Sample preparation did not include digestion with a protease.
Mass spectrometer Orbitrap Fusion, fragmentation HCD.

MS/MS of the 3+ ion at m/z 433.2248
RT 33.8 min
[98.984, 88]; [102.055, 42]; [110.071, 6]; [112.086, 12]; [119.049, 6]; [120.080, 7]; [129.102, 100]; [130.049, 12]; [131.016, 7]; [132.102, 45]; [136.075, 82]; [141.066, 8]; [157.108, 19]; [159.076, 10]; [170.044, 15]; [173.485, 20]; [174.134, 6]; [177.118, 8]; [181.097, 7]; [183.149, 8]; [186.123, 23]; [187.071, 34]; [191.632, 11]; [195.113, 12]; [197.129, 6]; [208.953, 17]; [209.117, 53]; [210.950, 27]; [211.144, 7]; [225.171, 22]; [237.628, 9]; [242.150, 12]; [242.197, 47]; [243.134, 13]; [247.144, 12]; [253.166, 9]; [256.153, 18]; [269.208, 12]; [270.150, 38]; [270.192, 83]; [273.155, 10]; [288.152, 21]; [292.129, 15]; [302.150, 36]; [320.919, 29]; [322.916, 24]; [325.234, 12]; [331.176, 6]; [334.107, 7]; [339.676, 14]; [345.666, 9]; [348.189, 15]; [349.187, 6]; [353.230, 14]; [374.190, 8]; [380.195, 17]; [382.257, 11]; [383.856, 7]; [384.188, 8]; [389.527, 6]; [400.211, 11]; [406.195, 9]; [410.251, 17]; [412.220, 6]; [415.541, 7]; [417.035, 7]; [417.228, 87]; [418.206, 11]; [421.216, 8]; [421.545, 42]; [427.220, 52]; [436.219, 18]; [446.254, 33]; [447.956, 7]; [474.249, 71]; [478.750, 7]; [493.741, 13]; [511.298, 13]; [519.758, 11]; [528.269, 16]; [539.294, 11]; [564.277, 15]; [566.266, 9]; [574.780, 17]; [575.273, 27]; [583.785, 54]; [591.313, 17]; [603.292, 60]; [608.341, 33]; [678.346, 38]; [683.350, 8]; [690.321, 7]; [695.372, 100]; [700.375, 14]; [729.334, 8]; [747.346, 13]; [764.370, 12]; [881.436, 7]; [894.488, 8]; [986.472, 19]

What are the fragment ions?
132.10 is y1; 608.34 is y5; 695.37 is y6; 348.19 is y6(2+); 881.44 is y8; 270.19 is b2; 417.23 is b3; 209.12 is b3(2+); 474.25 is b4; 237.63 is b4(2+); 603.29 is b5; 302.15 is b5(2+); 690.32 is b6; 345.67 is b6(2+); 747.35 is b7; 519.76 is b9(2+); 583.79 is b10(2+); 242.15 is y2-H2O; 243.13 is y2-NH3; 406.20 is y3-NH3; 591.31 is y5-NH3; 678.35 is y6-NH3; 339.68 is y6-NH3(2+); 253.17 is b2-NH3; 353.23 is b3-CH4SO; 410.25 is b4-CH4SO; 539.29 is b5-CH4SO; 683.35 is b7-CH4SO; 729.33 is b7-H2O; 574.78 is b10-H2O(2+); 575.27 is b10-NH3(2+); 242.20 is a2; 446.25 is a4; 427.22 is precursor-H2O(3+); 159.08 is internal-GE-CO; 186.12 is internal-GK; 187.07 is internal-GE; 273.16 is internal-SGK; 292.13 is internal-YQ; 334.11 is internal-M(ox)GE; 349.19 is internal-GKY; 436.22 is internal-SGKY; 102.06 is E immonium; 112.09 is R-NH3 immonium; 136.08 is Y immonium

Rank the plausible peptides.
RIM(ox)GESGKYQL
Estimated probability: 0.99

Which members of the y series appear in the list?
y1, y5, y6 and y8.

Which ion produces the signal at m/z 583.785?
Peak at m/z 583.785, assigned b10(2+): the first 10 residues (RIMGESGKYQ), charge 2+.

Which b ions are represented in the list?
b2, b3, b4, b5, b6, b7, b9 and b10.